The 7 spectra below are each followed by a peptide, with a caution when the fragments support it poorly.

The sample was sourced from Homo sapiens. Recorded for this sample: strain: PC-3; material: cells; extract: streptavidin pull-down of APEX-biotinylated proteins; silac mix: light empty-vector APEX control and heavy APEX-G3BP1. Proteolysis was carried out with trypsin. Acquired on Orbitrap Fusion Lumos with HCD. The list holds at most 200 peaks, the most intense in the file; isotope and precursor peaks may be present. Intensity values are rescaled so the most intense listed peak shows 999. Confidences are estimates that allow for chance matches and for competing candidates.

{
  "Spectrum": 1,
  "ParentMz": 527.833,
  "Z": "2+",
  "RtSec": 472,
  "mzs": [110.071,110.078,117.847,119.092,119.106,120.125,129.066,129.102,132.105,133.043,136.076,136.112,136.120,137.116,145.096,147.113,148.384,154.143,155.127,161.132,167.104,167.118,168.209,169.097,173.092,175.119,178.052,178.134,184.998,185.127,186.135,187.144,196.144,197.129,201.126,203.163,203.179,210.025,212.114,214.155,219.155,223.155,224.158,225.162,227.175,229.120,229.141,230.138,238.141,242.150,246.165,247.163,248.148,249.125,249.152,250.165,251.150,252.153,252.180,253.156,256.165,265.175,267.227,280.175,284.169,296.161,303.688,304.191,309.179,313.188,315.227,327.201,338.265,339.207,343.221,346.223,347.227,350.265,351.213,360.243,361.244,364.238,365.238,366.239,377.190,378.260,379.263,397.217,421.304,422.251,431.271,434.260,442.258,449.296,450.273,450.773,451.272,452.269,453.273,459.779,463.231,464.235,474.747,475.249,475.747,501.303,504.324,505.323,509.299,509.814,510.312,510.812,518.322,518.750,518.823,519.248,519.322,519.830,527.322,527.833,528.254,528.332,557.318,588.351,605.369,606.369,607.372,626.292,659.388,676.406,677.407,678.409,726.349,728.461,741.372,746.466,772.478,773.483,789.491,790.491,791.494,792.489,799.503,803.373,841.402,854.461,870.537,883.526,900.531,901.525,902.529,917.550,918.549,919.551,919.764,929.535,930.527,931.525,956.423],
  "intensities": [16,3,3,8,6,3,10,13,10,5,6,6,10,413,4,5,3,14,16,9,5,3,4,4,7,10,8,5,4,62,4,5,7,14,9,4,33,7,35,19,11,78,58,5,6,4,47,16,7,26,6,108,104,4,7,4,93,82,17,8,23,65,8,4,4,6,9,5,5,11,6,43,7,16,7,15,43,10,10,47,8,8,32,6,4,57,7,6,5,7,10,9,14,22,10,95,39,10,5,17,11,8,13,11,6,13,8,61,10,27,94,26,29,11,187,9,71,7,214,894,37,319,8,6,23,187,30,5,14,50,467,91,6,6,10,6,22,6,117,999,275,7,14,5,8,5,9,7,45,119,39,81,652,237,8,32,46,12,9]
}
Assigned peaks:
155.127: y1 +K(+8)
677.407: y5
339.207: y5^2
790.491: y6 +I
265.175: b2 +QK(+8)
378.260: b3 +I
900.531: b7
450.773: b7^2
137.116: y1-H2O
772.478: y6-H2O
247.163: b2-H2O
248.148: b2-NH3
442.258: b7-NH3^2
350.265: a3
518.823: precursor-H2O^2
527.833: precursor^2
214.155: QL-CO internal
242.150: QL internal
249.152: b2-NH3 M+1
379.263: b3 M+1
451.272: b7^2 M+1
519.322: precursor-H2O^2 M+1
528.332: precursor^2 M+1
678.409: y5 M+1
773.483: y6-H2O M+1
791.494: y6 M+1
Possible sequences:
1. QK(+8)IR(+10)DQLK(+8) 70%
2. K(+8)QIR(+10)DQLK(+8) 20%
The order of two neighbouring residues is in doubt.

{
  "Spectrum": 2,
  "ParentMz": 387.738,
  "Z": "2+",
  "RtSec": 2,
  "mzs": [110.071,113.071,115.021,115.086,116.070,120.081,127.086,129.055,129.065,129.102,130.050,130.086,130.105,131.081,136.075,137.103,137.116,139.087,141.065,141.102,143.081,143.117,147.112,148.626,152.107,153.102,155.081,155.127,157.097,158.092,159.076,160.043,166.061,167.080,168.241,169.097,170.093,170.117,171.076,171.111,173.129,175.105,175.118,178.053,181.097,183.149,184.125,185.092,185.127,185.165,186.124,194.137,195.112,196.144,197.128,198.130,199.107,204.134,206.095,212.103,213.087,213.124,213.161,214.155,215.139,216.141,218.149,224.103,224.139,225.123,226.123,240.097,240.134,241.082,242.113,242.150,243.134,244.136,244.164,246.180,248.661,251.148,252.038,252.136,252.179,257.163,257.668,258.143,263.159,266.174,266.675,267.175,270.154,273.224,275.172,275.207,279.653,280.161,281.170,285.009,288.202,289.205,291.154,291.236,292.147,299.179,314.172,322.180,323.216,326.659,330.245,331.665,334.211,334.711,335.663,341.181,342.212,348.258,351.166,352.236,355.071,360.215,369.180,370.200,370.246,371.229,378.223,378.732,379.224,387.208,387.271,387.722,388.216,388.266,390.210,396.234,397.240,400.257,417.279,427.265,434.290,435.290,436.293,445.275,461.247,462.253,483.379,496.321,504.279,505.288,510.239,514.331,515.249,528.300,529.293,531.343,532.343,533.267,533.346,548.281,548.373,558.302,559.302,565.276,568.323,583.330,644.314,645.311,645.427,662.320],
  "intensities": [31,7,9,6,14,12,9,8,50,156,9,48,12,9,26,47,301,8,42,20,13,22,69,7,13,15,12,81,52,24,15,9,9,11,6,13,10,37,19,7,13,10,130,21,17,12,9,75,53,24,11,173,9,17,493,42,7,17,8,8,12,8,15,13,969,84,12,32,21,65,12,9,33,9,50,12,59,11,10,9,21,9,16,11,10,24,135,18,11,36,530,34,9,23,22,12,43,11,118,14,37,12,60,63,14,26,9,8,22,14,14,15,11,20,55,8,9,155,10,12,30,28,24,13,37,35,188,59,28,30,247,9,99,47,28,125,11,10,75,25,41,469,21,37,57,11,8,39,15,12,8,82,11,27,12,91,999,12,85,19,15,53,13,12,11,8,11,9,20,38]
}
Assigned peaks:
155.127: y1 +K(+8)
291.236: y2 +K(+8)
348.258: y3 +G
435.290: y4 +S
218.149: y4^2
532.343: y5 +P
266.675: y5^2
645.427: y6 +L
323.216: y6^2
243.134: b2 +EL
137.116: y1-H2O
273.224: y2-H2O
330.245: y3-H2O
417.279: y4-H2O
514.331: y5-H2O
257.668: y5-H2O^2
225.123: b2-H2O
322.180: b3-H2O
215.139: a2
378.732: precursor-H2O^2
157.097: PS-CO internal
167.080: PS-H2O internal
185.092: PS internal
194.137: GK(+8) internal
224.103: PSG-H2O internal
242.113: PSG internal
263.159: SGK(+8)-H2O internal
281.170: SGK(+8) internal
378.223: PSGK(+8) internal
216.141: a2 M+1
244.136: b2 M+1
267.175: y5^2 M+1
379.224: PSGK(+8) internal M+1
436.293: y4 M+1
533.346: y5 M+1
Possible sequences:
1. ELPSGK(+8)K(+8) 99%
PTMs: a heavy SILAC label on K6 and a heavy SILAC label on K7 | Calculated monoisotopic mass: 773.4618 Da

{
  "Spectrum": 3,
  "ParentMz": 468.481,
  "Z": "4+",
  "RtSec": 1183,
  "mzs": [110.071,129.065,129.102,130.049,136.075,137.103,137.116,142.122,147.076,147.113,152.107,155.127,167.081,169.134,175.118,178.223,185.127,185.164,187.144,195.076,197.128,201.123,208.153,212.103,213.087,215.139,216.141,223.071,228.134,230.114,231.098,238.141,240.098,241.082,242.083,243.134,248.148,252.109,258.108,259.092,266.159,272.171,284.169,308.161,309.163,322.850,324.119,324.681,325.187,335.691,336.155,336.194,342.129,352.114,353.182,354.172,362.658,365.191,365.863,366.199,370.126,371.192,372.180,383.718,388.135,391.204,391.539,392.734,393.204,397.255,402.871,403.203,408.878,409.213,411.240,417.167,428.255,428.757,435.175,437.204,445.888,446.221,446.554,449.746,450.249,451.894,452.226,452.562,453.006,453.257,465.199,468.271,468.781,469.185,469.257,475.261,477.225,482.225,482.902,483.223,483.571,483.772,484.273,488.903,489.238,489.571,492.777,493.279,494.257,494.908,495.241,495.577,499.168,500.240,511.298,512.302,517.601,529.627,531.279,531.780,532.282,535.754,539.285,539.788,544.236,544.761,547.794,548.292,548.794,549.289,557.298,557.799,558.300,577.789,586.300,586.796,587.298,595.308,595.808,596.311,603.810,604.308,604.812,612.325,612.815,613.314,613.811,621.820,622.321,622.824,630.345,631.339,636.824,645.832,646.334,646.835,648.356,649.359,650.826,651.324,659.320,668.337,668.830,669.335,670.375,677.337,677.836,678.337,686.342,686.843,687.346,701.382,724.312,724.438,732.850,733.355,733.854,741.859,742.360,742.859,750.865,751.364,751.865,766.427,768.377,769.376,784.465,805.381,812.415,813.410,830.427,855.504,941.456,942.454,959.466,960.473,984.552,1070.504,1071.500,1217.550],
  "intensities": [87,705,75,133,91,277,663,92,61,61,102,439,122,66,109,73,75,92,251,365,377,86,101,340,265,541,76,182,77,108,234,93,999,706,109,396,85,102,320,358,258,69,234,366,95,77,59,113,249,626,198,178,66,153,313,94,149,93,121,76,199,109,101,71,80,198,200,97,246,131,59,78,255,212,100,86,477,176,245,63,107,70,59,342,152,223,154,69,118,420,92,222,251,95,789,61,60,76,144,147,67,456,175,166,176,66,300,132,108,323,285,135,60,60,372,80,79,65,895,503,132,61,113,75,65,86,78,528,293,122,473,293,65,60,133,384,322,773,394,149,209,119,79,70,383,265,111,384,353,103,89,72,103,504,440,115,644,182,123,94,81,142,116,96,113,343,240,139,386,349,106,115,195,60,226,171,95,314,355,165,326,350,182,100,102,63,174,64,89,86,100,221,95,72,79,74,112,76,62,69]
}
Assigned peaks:
155.127: y1 +K(+8)
284.169: y2 +E
397.255: y3 +L
511.298: y4 +N
648.356: y5 +H
324.681: y5^2
784.465: y6 +K(+8)
392.734: y6^2
855.504: y7 +A
428.255: y7^2
984.552: y8 +E
492.777: y8^2
557.298: y9^2 +E
621.820: y10^2 +E
686.342: y11^2 +E
750.865: y12^2 +E
258.108: b2 +EQ
371.192: b3 +L
500.240: b4 +E
137.116: y1-H2O
266.159: y2-H2O
630.345: y5-H2O
483.772: y8-H2O^2
548.292: y9-H2O^2
612.815: y10-H2O^2
677.337: y11-H2O^2
741.859: y12-H2O^2
240.098: b2-H2O
241.082: b2-NH3
353.182: b3-H2O
482.225: b4-H2O
230.114: a2
365.191: HNL internal
370.126: EEE-H2O internal
372.180: LEE internal
388.135: EEE internal
110.071: H immonium
242.083: b2-NH3 M+1
428.757: y7^2 M+1
484.273: y8-H2O^2 M+1
493.279: y8^2 M+1
512.302: y4 M+1
548.794: y9-H2O^2 M+1
557.799: y9^2 M+1
558.300: y9^2 M+2
613.314: y10-H2O^2 M+1
613.811: y10-H2O^2 M+2
622.321: y10^2 M+1
622.824: y10^2 M+2
649.359: y5 M+1
677.836: y11-H2O^2 M+1
678.337: y11-H2O^2 M+2
686.843: y11^2 M+1
687.346: y11^2 M+2
742.360: y12-H2O^2 M+1
742.859: y12-H2O^2 M+2
751.364: y12^2 M+1
751.865: y12^2 M+2
Possible sequences:
1. EQLEEEEEAK(+8)HNLEK(+8) 99%
PTMs: a heavy SILAC label on K10 and a heavy SILAC label on K15 | Calculated monoisotopic mass: 1869.8927 Da

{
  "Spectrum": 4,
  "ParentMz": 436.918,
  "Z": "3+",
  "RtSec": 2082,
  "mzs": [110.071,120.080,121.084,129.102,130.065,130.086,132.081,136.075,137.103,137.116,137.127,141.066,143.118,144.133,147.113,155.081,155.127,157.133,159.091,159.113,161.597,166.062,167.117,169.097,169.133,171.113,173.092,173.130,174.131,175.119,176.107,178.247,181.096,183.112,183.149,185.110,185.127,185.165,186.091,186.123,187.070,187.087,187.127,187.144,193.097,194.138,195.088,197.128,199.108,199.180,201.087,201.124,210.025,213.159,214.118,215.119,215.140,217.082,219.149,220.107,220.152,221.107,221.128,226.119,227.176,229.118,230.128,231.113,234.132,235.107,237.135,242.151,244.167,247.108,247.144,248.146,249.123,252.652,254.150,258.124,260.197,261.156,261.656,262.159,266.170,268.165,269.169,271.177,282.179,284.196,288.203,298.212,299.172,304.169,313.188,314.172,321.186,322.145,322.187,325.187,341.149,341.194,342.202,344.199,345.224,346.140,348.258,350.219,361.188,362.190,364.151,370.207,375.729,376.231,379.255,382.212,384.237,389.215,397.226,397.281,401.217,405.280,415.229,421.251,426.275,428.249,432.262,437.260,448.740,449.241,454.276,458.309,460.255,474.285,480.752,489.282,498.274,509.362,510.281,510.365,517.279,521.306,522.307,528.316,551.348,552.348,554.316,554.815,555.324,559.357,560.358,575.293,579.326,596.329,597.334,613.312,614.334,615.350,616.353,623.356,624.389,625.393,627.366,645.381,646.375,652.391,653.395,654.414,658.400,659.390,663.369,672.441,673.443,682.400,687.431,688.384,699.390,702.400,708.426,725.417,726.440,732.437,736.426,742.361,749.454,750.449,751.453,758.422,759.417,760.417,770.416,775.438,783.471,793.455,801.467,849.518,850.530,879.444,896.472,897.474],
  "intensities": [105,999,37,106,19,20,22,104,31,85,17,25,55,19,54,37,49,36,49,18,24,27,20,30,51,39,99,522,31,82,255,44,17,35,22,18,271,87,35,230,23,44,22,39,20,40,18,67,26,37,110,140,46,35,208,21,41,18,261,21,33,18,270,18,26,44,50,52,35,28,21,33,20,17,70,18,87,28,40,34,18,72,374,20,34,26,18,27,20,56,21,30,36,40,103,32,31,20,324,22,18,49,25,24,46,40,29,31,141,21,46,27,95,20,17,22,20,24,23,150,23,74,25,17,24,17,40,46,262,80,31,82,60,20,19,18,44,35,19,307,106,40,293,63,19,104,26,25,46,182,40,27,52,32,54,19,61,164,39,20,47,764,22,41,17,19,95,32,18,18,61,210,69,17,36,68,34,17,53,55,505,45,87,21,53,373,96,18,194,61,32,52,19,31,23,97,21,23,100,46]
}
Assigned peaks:
155.127: y1 +K(+8)
341.194: y3 +GE
454.276: y4 +L
555.324: y5 +T
759.417: y7 +GF
896.472: y8 +H
448.740: y8^2
498.274: y9^2 +V
201.124: b2 +TV
137.116: y1-H2O
879.444: y8-NH3
183.112: b2-H2O
173.130: a2
350.219: IVH internal
110.071: H immonium
120.080: F immonium
121.084: F immonium M+1
174.131: a2 M+1
449.241: y8^2 M+1
760.417: y7 M+1
897.474: y8 M+1
Possible sequences:
1. TVIVHGFTLGEK(+8) 80%

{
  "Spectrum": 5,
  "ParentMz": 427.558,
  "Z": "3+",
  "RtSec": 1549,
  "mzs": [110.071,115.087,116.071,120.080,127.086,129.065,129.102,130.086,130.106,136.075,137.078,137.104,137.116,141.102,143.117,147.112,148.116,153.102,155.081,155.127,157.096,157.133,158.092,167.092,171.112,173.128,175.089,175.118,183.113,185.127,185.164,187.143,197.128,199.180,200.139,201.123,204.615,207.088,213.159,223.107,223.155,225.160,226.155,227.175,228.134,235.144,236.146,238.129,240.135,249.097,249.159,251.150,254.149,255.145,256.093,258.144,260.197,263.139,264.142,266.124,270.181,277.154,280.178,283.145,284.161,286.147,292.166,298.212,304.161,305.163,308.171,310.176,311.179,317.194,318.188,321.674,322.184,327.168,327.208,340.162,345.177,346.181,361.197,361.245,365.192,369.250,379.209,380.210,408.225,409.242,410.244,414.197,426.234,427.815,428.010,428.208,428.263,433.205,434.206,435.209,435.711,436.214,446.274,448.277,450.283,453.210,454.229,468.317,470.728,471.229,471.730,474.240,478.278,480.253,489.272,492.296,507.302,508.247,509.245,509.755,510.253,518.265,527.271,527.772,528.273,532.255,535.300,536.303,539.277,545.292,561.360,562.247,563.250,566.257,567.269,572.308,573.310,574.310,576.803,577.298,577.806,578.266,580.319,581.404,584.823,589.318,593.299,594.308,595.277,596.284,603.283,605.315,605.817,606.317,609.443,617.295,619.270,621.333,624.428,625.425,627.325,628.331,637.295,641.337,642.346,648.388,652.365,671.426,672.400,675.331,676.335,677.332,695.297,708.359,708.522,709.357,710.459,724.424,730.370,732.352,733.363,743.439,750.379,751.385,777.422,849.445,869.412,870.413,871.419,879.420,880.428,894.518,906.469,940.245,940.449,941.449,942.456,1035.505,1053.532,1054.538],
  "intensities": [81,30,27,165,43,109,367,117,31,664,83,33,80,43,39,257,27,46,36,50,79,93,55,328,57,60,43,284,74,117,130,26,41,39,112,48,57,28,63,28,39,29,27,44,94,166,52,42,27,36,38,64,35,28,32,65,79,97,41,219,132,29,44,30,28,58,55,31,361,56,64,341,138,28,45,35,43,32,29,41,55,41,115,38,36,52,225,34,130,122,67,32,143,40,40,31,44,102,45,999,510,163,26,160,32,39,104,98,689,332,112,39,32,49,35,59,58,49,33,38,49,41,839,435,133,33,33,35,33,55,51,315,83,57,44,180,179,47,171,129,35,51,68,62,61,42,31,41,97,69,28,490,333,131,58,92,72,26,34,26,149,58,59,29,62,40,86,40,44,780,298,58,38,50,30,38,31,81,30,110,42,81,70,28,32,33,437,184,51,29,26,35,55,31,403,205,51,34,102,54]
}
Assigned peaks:
175.118: y1 +R
304.161: y2 +E
433.205: y3 +E
562.247: y4 +E
675.331: y5 +L
869.412: y6 +H(cam)
435.209: y6^2
940.449: y7 +A
470.728: y7^2
1053.532: y8 +L
527.271: y8^2
576.803: y9^2 +V
605.315: y10^2 +G
129.065: b2 +AG
228.134: b3 +V
158.092: y1-NH3
518.265: y8-H2O^2
480.253: b9-H2O^2
200.139: a3
129.102: GV-CO internal
157.096: GV internal
157.133: LA-CO internal
185.127: LA internal
185.164: VL-CO internal
213.159: VL internal
238.129: AH(cam)-CO internal
266.124: AH(cam) internal
270.181: GVL internal
280.178: H(cam)L-CO internal
308.171: H(cam)L internal
379.209: LAH(cam) internal
478.278: VLAH(cam) internal
492.296: LAH(cam)L internal
566.257: H(cam)LEE internal
110.071: H immonium
130.106: GV-CO internal M+1
305.163: y2 M+1
380.210: LAH(cam) internal M+1
434.206: y3 M+1
435.711: y6^2 M+1
436.214: y6^2 M+2
471.229: y7^2 M+1
471.730: y7^2 M+2
527.772: y8^2 M+1
528.273: y8^2 M+2
563.250: y4 M+1
605.817: y10^2 M+1
606.317: y10^2 M+2
676.335: y5 M+1
677.332: y5 M+2
870.413: y6 M+1
871.419: y6 M+2
941.449: y7 M+1
942.456: y7 M+2
1054.538: y8 M+1
Possible sequences:
1. AGVLAH(cam)LEEER 75%

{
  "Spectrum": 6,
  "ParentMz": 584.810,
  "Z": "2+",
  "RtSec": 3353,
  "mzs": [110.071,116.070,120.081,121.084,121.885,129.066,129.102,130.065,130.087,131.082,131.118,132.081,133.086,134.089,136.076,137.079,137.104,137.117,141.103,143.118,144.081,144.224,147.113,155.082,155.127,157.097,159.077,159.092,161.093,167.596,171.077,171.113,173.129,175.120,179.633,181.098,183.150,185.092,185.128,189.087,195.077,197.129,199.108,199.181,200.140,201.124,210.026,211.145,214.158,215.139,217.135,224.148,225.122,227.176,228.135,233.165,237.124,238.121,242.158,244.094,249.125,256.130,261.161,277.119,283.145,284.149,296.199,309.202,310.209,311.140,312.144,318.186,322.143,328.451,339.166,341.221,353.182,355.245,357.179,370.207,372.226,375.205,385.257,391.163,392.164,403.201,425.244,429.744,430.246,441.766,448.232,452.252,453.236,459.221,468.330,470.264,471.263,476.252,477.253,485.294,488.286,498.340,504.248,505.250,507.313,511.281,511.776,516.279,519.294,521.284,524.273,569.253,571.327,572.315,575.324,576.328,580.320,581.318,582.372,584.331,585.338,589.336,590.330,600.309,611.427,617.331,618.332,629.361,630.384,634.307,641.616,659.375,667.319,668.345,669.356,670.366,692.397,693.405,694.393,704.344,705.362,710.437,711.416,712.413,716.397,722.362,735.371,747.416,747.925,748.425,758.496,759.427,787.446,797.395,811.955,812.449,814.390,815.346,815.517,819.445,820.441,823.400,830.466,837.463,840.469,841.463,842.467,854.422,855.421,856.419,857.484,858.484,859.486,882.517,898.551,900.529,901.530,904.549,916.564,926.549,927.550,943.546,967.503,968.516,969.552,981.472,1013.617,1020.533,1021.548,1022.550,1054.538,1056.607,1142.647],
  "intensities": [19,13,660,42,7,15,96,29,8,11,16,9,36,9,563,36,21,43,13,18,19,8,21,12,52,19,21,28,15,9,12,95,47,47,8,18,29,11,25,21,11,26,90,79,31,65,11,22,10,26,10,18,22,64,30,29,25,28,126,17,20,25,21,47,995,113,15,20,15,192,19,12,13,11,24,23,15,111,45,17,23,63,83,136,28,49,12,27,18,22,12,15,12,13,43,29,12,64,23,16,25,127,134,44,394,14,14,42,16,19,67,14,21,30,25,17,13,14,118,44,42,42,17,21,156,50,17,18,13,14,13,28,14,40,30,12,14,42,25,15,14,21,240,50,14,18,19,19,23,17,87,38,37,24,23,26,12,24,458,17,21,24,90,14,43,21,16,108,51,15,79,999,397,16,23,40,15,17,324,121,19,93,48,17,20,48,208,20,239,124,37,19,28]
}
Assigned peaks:
155.127: y1 +K(+8)
242.158: y2 +S
355.245: y3 +L
468.330: y4 +L
582.372: y5 +N
711.416: y6 +E
858.484: y7 +F
429.744: y7^2
1021.548: y8 +Y
511.281: y8^2
311.140: b2 +FY
137.117: y1-H2O
224.148: y2-H2O
693.405: y6-H2O
694.393: y6-NH3
840.469: y7-H2O
283.145: a2
173.129: LS-CO internal
199.181: LL-CO internal
200.140: NL-CO internal
201.124: LS internal
227.176: LL internal
228.135: NL internal
244.094: EN internal
249.125: FE-CO internal
277.119: FE internal
339.166: ENL-H2O internal
341.221: NLL internal
357.179: ENL internal
391.163: FEN internal
470.264: ENLL internal
504.248: FENL internal
120.081: F immonium
136.076: Y immonium
121.084: F immonium M+1
137.079: Y immonium M+1
284.149: a2 M+1
312.144: b2 M+1
392.164: FEN internal M+1
430.246: y7^2 M+1
471.263: ENLL internal M+1
505.250: FENL internal M+1
712.413: y6 M+1
859.486: y7 M+1
1022.550: y8 M+1
Possible sequences:
1. FYFENLLSK(+8) 99%
PTMs: a heavy SILAC label on K9 | Calculated monoisotopic mass: 1167.6056 Da

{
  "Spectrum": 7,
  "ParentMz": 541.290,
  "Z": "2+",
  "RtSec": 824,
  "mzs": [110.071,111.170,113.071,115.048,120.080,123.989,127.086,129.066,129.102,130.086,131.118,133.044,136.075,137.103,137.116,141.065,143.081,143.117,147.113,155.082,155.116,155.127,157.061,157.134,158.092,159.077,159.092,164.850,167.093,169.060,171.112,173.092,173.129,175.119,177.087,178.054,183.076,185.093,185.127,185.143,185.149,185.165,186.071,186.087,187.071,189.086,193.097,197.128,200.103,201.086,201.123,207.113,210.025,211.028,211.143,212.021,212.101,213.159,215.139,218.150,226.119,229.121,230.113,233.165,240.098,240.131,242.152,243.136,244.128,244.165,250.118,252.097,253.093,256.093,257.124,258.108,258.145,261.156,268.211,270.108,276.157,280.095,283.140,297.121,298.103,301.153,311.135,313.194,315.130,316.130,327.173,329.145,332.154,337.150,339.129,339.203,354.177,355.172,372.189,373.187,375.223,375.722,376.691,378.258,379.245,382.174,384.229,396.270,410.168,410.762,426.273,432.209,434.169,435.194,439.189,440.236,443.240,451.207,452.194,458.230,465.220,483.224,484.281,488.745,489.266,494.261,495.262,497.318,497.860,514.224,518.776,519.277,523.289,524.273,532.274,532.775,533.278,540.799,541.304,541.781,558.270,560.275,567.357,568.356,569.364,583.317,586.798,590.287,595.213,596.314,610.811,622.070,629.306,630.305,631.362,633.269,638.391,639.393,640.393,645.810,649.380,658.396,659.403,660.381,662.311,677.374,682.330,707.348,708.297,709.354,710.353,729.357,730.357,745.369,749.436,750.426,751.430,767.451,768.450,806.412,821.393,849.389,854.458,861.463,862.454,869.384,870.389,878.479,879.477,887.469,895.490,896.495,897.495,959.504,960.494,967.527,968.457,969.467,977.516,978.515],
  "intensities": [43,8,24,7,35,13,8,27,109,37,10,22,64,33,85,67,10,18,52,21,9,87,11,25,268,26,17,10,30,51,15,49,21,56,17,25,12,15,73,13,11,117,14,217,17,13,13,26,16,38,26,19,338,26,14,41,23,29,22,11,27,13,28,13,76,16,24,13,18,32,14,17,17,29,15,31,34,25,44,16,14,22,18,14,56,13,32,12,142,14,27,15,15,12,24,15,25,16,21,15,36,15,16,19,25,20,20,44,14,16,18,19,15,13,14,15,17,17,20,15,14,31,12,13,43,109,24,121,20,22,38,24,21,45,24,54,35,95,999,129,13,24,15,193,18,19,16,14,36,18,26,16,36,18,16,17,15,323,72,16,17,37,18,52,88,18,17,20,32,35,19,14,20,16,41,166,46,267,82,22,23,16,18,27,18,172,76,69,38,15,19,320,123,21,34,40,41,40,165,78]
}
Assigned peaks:
155.127: y1 +K(+8)
268.211: y2 +L
396.270: y3 +Q
497.318: y4 +T
568.356: y5 +A
639.393: y6 +A
767.451: y7 +Q
384.229: y7^2
896.495: y8 +E
967.527: y9 +A
186.087: b2 +NA
315.130: b3 +E
514.224: b5 +QA
137.116: y1-H2O
378.258: y3-H2O
379.245: y3-NH3
749.436: y7-H2O
750.426: y7-NH3
375.223: y7-H2O^2
878.479: y8-H2O
440.236: y8-NH3^2
169.060: b2-NH3
297.121: b3-H2O
298.103: b3-NH3
158.092: a2
532.775: precursor-NH3^2
143.081: AA internal
155.082: AT-H2O internal
173.092: AT internal
183.076: AE-H2O internal
200.103: QA internal
201.086: AE internal
212.101: TQ-H2O internal
226.119: AAT-H2O internal
230.113: TQ internal
240.098: EQ-H2O internal
242.152: QL internal
244.128: AAT internal
258.108: EQ internal
283.140: ATQ-H2O internal
301.153: ATQ internal
311.135: AEQ-H2O internal
329.145: AEQ internal
372.189: QAAT internal
316.130: b3 M+1
375.722: y7-H2O^2 M+1
533.278: precursor-NH3^2 M+1
569.364: y5 M+1
640.393: y6 M+1
751.430: y7-NH3 M+1
768.450: y7 M+1
879.477: y8-H2O M+1
897.495: y8 M+1
Possible sequences:
1. NAEQAATQLK(+8) 99%
PTMs: a heavy SILAC label on K10 | Calculated monoisotopic mass: 1080.5655 Da